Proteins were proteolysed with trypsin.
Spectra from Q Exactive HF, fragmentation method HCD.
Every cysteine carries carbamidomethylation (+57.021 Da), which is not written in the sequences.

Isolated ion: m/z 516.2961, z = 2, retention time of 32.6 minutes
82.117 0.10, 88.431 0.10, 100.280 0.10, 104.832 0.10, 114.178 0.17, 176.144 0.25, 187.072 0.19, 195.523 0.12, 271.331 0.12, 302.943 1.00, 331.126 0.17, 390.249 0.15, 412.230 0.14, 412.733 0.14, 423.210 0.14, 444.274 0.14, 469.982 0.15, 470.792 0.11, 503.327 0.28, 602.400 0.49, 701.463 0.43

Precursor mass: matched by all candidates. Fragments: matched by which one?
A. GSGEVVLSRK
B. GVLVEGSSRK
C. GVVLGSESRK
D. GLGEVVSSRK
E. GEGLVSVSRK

A fits best. b and y ions with a match: 6 for A, 1 for B, 1 for C, 1 for D and 2 for E.

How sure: 0.99
Identified fragments: 331.126 [b4], 390.249 [y3], 444.274 [y8²⁺], 503.327 [y4], 602.400 [y5], 701.463 [y6]